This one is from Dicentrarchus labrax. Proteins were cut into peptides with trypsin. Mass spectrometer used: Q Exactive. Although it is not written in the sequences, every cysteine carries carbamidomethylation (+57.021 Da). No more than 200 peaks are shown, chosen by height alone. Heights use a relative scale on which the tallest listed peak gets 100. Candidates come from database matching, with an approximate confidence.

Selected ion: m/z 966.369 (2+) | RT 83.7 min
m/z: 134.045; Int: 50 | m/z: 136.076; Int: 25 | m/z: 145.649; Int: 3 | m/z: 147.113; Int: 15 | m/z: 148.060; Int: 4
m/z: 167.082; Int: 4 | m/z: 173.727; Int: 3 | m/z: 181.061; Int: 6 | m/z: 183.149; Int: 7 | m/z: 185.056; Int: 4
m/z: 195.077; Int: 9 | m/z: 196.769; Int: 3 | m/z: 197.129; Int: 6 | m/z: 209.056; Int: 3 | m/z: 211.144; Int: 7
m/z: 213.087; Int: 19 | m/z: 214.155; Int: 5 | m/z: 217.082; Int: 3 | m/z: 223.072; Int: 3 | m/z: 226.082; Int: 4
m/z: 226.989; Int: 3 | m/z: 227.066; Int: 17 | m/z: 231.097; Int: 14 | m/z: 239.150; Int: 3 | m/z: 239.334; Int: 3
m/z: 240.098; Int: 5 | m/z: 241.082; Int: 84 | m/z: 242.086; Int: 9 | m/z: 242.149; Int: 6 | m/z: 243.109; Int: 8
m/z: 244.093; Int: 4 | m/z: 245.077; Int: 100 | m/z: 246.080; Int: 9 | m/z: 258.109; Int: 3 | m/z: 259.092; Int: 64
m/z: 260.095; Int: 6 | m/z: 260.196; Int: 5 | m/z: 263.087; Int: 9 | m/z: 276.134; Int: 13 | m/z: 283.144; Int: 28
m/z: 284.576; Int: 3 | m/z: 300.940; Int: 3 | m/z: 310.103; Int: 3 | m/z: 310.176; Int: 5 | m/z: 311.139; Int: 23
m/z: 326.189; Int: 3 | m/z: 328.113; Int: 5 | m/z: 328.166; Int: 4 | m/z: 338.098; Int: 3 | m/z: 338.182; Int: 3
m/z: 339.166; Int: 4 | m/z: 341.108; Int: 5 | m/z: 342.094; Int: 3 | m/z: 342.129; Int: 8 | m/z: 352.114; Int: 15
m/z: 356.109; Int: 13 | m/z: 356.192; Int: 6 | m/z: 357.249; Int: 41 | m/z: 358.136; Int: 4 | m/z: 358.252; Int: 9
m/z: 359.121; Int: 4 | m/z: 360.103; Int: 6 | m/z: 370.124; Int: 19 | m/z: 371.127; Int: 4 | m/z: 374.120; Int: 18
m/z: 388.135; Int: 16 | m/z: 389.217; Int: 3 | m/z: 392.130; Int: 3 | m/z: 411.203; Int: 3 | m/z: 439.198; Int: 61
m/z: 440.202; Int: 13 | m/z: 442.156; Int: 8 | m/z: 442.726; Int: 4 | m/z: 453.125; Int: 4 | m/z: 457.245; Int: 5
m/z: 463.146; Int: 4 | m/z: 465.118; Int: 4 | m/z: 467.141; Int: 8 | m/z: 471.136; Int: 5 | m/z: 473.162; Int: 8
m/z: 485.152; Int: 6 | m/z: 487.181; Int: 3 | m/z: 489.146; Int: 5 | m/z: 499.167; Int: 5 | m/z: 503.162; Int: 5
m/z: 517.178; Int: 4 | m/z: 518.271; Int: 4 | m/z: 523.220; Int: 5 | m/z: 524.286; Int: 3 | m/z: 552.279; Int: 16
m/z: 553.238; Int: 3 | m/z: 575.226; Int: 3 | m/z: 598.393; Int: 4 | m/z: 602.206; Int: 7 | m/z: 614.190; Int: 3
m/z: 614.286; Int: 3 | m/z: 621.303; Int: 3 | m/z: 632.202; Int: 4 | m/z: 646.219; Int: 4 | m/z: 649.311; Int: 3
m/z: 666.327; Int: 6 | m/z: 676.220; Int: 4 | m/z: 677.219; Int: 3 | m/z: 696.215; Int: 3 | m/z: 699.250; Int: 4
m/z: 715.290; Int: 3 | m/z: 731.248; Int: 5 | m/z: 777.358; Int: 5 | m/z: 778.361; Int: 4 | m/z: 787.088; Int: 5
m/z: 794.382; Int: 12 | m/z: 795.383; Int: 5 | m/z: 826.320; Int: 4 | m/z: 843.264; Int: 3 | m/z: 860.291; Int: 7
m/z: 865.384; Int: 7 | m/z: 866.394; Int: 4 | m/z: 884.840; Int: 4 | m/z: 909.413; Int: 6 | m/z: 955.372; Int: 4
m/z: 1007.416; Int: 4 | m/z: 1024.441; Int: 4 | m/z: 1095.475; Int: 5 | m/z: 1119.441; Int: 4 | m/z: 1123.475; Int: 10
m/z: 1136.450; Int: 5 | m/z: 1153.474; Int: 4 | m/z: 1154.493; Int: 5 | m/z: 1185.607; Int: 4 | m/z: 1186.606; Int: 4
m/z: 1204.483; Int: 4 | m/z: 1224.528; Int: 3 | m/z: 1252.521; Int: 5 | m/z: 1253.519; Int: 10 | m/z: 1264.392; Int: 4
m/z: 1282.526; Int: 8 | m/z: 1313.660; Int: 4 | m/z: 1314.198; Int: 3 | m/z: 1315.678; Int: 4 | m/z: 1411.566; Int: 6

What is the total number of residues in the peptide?
Residues: 15.

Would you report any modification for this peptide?
Modifications to report: none.

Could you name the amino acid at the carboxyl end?
Aspartate, D.

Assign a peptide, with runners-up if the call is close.
YFQINQDDEEEEEED
How sure: confident, 99%

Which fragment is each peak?
134.05 (y(1)) | 263.09 (y(2)) | 392.13 (y(3)) | 311.14 (b(2)) | 439.20 (b(3)) | 552.28 (b(4)) | 666.33 (b(5)) | 794.38 (b(6)) | 909.41 (b(7)) | 1024.44 (b(8)) | 1153.47 (b(9)) | 1282.53 (b(10)) | 1411.57 (b(11)) | 245.08 (y(2)-H2O) | 374.12 (y(3)-H2O) | 503.16 (y(4)-H2O) | 632.20 (y(5)-H2O) | 777.36 (b(6)-NH3) | 1007.42 (b(8)-NH3) | 1136.45 (b(9)-NH3) | 283.14 (a(2)) | 411.20 (a(3)) | 524.29 (a(4)) | 342.09 (int(DDE-H2O)) | 356.19 (int(QIN)) | 358.14 (int(NQD)) | 359.12 (int(QDD)) | 360.10 (int(DDE)) | 370.12 (int(EEE-H2O)) | 388.14 (int(EEE)) | 389.22 (int(FQI)) | 473.16 (int(NQDD)) | 489.15 (int(DDEE)) | 517.18 (int(EEEE)) | 136.08 (imm. Y) | 246.08 (y(2)-H2O 13C) | 371.13 (int(EEE-H2O) 13C) | 440.20 (b(3) 13C) | 778.36 (b(6)-NH3 13C) | 795.38 (b(6) 13C)

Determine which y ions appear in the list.
y1, y2 and y3.

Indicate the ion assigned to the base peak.
m/z: 245.077 | Ion: y(2)-H2O | Description: the last 2 residues (ED), charge 1+ after loss of water